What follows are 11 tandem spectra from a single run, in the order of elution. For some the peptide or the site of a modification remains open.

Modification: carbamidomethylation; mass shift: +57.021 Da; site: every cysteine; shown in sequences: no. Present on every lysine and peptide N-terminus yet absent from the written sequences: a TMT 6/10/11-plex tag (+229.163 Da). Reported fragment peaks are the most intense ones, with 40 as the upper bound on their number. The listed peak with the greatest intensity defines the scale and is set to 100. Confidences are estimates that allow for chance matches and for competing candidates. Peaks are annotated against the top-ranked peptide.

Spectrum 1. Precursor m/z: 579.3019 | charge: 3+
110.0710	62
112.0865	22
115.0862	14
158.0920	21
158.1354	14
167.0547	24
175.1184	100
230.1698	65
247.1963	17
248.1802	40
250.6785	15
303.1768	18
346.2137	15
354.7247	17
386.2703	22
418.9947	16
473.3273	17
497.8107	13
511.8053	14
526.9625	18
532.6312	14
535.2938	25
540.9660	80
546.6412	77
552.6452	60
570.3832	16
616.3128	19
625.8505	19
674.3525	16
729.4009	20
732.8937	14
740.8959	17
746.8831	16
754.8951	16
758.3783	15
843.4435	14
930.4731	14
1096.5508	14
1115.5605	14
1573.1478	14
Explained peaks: 175.1184 [y1 +R]; 616.3128 [y5]; 729.4009 [y6 +L]; 843.4435 [y7 +N]; 930.4731 [y8 +S]; 386.2703 [b1 +R]; 158.0920 [y1-NH3]; 1096.5508 [y10-H3PO4]; 354.7247 [b4-H3PO4^2]; 511.8053 [b7-H3PO4^2]; 625.8505 [b9-H3PO4^2]; 546.6412 [parent-H3PO4^3]; 112.0865 [immonium R-NH3]; 230.1698 [tag ion]
Match: RRPS(+79.97)SNLNNNVR
Assignment confidence: 98%
Calculated mass: 1734.8842 Da
Source protein: G patch domain-containing protein 2 (GPATCH2, Q9NW75)

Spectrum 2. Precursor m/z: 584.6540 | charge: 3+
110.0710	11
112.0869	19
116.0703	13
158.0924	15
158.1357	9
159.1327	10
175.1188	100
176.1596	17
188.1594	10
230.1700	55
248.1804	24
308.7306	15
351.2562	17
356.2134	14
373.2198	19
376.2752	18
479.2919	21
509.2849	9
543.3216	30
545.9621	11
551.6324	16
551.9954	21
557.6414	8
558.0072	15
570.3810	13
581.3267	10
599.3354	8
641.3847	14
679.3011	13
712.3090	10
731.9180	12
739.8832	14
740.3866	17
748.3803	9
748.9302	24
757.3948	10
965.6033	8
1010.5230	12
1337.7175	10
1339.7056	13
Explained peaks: 175.1188 [y1 +R]; 373.2198 [y3 +PT]; 479.2919 [b5^2]; 543.3216 [b6^2 +Q]; 158.0924 [y1-NH3]; 1010.5230 [y9-H3PO4]; 641.3847 [b8-H3PO4^2]; 551.9954 [parent-H3PO4^3]; 112.0869 [immonium R-NH3]; 230.1700 [tag ion]
Match: GKPSEQLT(+79.97)PTR
Assignment confidence: 99%
Calculated mass: 1750.9384 Da
Source protein: Genetic suppressor element 1 (GSE1, Q14687)

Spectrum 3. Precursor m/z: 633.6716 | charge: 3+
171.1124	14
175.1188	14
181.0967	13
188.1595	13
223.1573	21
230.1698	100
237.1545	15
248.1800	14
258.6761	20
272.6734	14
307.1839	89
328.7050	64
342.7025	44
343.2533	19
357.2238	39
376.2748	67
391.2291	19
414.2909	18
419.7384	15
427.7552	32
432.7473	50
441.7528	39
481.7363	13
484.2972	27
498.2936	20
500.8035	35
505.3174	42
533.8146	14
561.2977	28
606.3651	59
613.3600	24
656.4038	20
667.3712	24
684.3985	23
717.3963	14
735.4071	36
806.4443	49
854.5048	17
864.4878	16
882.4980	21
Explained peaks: 376.2748 [y1 +K]; 505.3174 [y2 +E]; 606.3651 [y3 +T]; 735.4071 [y4 +E]; 806.4443 [y5 +A]; 237.1545 [b2^2 +RS]; 272.6734 [b3^2 +A]; 717.3963 [y4-H2O]; 613.3600 [b4-H3PO4]; 307.1839 [b4-H3PO4^2]; 684.3985 [b5-H3PO4]; 342.7025 [b5-H3PO4^2]; 391.2291 [b6-H3PO4^2]; 882.4980 [b7-H3PO4]; 441.7528 [b7-H3PO4^2]; 481.7363 [b7-H2O^2]; 498.2936 [b8-H3PO4^2]; 533.8146 [b9-H3PO4^2]; 230.1698 [tag ion]
Match: RSAS(+79.97)APTLAETEK
Assignment confidence: 99%
Calculated mass: 1897.9916 Da
Source protein: Isoform 2 of Liprin-beta-1 (PPFIBP1, Q86W92-2)

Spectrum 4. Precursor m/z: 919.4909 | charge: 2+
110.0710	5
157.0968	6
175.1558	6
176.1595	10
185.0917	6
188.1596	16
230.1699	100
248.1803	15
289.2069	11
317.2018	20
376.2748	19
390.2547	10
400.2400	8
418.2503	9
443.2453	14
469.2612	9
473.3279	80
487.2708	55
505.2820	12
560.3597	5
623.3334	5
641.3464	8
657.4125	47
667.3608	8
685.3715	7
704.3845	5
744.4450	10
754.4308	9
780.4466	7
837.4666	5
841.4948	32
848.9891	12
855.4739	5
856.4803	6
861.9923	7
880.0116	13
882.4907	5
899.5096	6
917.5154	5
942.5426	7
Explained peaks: 376.2748 [y1 +K]; 473.3279 [y2 +P]; 560.3597 [y3 +S]; 657.4125 [y4 +P]; 744.4450 [y5 +S]; 841.4948 [y6 +P]; 942.5426 [y7 +T]; 317.2018 [b1 +S]; 418.2503 [b2 +T]; 505.2820 [b3 +S]; 400.2400 [b2-H2O]; 487.2708 [b3-H2O]; 685.3715 [b5-H3PO4]; 899.5096 [b7-H3PO4]; 289.2069 [a1]; 390.2547 [a2]; 157.0968 [internal SP-CO]; 185.0917 [internal SP]; 230.1699 [tag ion]
Match: STSPT(+79.97)LTPSPSPK
Assignment confidence: 65%
Runners-up: STS(+79.97)PTLTPSPSPK, probability 30%; STSPTLT(+79.97)PSPSPK, probability 5%
Source protein: Ankyrin repeat and SAM domain-containing protein 6 (ANKS6, Q68DC2)

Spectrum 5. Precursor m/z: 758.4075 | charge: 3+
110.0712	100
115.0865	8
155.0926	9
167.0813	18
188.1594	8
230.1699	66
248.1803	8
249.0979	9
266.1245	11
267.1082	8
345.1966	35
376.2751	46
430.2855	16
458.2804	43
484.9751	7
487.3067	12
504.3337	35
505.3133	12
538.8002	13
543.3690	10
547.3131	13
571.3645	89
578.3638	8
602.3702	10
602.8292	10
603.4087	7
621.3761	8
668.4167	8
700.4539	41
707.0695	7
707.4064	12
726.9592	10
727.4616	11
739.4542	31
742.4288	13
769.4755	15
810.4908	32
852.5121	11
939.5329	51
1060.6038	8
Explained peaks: 376.2751 [y1 +K]; 504.3337 [y2 +Q]; 700.4539 [y4 +PV]; 345.1966 [b1 +D]; 458.2804 [b2 +I]; 571.3645 [b3 +L]; 668.4167 [b4 +P]; 739.4542 [b5 +A]; 810.4908 [b6 +A]; 939.5329 [b7 +E]; 538.8002 [b8^2 +H]; 602.8292 [b9^2 +Q]; 487.3067 [y2-NH3]; 769.4755 [y5-H3PO4]; 430.2855 [a2]; 543.3690 [a3]; 249.0979 [internal EH-H2O]; 266.1245 [internal HQ]; 267.1082 [internal EH]; 110.0712 [immonium H]; 230.1699 [tag ion]
Match: DILPAAEHQTTS(+79.97)PVQK
Assignment confidence: 85%
Calculated mass: 2272.1870 Da
Source protein: Zinc finger protein 551 (ZNF551, Q7Z340)

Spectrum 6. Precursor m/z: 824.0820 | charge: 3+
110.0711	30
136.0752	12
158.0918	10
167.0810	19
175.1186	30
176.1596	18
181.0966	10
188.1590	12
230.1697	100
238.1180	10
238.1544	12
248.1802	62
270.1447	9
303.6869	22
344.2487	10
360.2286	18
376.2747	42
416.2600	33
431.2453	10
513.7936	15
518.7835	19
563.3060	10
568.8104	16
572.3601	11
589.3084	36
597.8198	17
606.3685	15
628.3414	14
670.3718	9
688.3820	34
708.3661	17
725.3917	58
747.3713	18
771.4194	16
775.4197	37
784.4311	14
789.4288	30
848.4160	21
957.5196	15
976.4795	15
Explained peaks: 175.1186 [y1 +R]; 747.3713 [y8]; 848.4160 [y9 +T]; 976.4795 [y10 +Q]; 708.3661 [y15^2]; 431.2453 [b2 +NS]; 589.3084 [b4 +AS]; 688.3820 [b5 +V]; 789.4288 [b6 +T]; 158.0918 [y1-NH3]; 670.3718 [b5-H2O]; 771.4194 [b6-H2O]; 957.5196 [b8-H3PO4]; 230.1697 [tag ion]
Match: NSASVTVS(+79.97)PASAIQTSAGATANR
Assignment confidence: 85%
Calculated mass: 2469.2064 Da
Source protein: BTB/POZ domain-containing protein KCTD18 (KCTD18, Q6PI47)

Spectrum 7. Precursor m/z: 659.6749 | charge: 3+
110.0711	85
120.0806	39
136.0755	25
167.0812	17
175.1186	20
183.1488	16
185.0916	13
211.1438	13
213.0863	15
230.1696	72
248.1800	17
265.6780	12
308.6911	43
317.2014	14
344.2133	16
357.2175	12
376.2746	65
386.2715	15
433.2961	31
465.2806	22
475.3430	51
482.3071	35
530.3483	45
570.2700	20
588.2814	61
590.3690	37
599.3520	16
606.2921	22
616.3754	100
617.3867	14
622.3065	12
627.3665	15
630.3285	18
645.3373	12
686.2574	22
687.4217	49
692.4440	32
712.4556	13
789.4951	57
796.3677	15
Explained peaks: 376.2746 [y1 +K]; 433.2961 [y2 +G]; 530.3483 [y3 +P]; 265.6780 [y3^2]; 796.3677 [y12^2]; 386.2715 [b1 +R]; 712.4556 [y5-H3PO4]; 616.3754 [b3-H3PO4]; 308.6911 [b3-H3PO4^2]; 357.2175 [b4-H3PO4^2]; 120.0806 [immonium F]; 230.1696 [tag ion]
Match: RFT(+79.97)PPSTALS(+79.97)PGK
Assignment confidence: 80%
Runners-up: RFT(+79.97)PPST(+79.97)ALSPGK, probability 10%; RFT(+79.97)PPS(+79.97)TALSPGK, probability 5%
Source protein: Runt-related transcription factor 1 (RUNX1, Q01196)

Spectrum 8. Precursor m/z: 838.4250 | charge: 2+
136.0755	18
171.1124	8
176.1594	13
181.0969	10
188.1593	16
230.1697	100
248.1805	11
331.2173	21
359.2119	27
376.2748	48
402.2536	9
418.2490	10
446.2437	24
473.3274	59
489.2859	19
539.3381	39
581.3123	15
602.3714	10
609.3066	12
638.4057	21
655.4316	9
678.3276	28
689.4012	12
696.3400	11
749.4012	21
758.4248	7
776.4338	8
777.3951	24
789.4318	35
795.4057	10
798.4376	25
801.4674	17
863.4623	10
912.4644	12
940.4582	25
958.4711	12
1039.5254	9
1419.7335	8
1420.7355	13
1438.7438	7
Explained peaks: 376.2748 [y1 +K]; 539.3381 [y2 +Y]; 638.4057 [y3 +V]; 801.4674 [y4 +Y]; 359.2119 [b1 +E]; 446.2437 [b2 +S]; 609.3066 [b3 +Y]; 678.3276 [b4-H3PO4]; 777.3951 [b5-H3PO4]; 940.4582 [b6-H3PO4]; 1039.5254 [b7-H3PO4]; 331.2173 [a1]; 418.2490 [a2]; 581.3123 [a3]; 789.4318 [parent-H3PO4^2]; 136.0755 [immonium Y]; 230.1697 [tag ion]
Match: ESYS(+79.97)VYVYK
Assignment confidence: 99%
Calculated mass: 1674.8312 Da

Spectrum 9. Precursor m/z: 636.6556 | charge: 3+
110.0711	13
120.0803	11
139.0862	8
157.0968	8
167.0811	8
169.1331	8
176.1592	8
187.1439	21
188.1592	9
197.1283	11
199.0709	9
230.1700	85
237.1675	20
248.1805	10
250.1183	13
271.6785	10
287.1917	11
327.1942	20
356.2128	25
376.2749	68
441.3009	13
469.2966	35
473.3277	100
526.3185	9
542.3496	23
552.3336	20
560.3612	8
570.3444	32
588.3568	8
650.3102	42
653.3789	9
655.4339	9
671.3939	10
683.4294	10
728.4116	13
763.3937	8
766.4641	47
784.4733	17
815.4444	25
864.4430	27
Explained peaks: 376.2749 [y1 +K]; 473.3277 [y2 +P]; 237.1675 [y2^2]; 287.1917 [b1 +G]; 542.3496 [y3-H3PO4]; 271.6785 [y3-H3PO4^2]; 671.3939 [y4-H3PO4]; 728.4116 [y5-H3PO4]; 815.4444 [y6-H3PO4]; 356.2128 [b2-H3PO4]; 469.2966 [b3-H3PO4]; 570.3444 [b4-H3PO4]; 650.3102 [b4-H2O]; 683.4294 [b5-H3PO4]; 763.3937 [b5-H2O]; 784.4733 [b6-H3PO4]; 864.4430 [b6-H2O]; 230.1700 [tag ion]
Match: GS(+79.97)LTLTISGES(+79.97)PK
Assignment confidence: 95%
Calculated mass: 1906.9460 Da
Source protein: Protein FAM83H (FAM83H, Q6ZRV2)

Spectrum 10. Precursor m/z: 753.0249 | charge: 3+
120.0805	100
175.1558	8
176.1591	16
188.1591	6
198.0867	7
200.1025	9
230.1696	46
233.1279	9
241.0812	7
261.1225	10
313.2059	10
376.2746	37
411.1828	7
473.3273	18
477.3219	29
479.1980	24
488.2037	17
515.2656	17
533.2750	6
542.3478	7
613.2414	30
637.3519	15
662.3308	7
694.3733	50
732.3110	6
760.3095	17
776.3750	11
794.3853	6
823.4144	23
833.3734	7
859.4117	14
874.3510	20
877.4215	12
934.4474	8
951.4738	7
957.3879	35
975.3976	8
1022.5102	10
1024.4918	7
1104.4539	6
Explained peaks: 376.2746 [y1 +K]; 477.3219 [y2 +T]; 637.3519 [y3 +C]; 694.3733 [y4 +G]; 823.4144 [y5 +E]; 951.4738 [y6 +Q]; 1022.5102 [y7 +A]; 411.1828 [b1 +T(+79.97)]; 613.2414 [b3 +SD]; 760.3095 [b4 +F]; 874.3510 [b5 +N]; 975.3976 [b6 +T]; 934.4474 [y6-NH3]; 515.2656 [b3-H3PO4]; 662.3308 [b4-H3PO4]; 776.3750 [b5-H3PO4]; 877.4215 [b6-H3PO4]; 957.3879 [b6-H2O]; 1024.4918 [b7-H3PO4]; 1104.4539 [b7-H2O]; 732.3110 [a4]; 200.1025 [internal AQ]; 120.0805 [immonium F]; 230.1696 [tag ion]
Match: T(+79.97)SDFNTFLAQEGCTK
Assignment confidence: 85%
Runners-up: TS(+79.97)DFNTFLAQEGCTK, probability 15%
Calculated mass: 2256.0539 Da
Source protein: Cysteine and histidine-rich domain-containing protein 1 (CHORDC1, Q9UHD1)

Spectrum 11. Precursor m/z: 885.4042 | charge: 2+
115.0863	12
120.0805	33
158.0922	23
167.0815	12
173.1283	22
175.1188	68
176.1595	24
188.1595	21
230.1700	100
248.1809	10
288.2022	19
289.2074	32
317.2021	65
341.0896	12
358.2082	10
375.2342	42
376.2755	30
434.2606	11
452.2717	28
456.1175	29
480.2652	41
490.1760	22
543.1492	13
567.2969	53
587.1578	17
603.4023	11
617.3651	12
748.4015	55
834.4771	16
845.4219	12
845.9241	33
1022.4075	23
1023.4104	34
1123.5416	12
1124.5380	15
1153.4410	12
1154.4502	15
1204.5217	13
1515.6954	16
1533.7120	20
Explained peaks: 175.1188 [y1 +R]; 288.2022 [y2 +I]; 375.2342 [y3 +S]; 617.3651 [y5 +LE]; 748.4015 [y6 +M]; 317.2021 [b1 +S]; 480.2652 [b2 +Y]; 567.2969 [b3 +S]; 1022.4075 [b6 +PY(+79.97)D]; 1153.4410 [b7 +M]; 158.0922 [y1-NH3]; 358.2082 [y3-NH3]; 845.4219 [y7-H2O]; 289.2074 [a1]; 452.2717 [a2]; 341.0896 [internal PY(+79.97)]; 456.1175 [internal PY(+79.97)D]; 543.1492 [internal SPY(+79.97)D]; 587.1578 [internal PY(+79.97)DM]; 230.1700 [tag ion]; 1154.4502 [b7 isotope]
Match: SYSPY(+79.97)DMLESIR
Assignment confidence: 85%
Runners-up: SYS(+79.97)PYDMLESIR, probability 15%
Calculated mass: 1768.7946 Da

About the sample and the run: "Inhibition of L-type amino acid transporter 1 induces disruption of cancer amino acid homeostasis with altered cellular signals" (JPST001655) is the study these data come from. organism=Homo sapiens. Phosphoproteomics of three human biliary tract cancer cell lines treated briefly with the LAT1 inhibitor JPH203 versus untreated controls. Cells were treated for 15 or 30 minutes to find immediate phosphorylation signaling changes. Recorded for this sample: material: biliary tract cancer cells; strain: KKU-213; time: 30 min; extract: Fe(III)-IMAC phosphopeptide enrichment. Enzyme: trypsin. The peptides were measured on Q Exactive.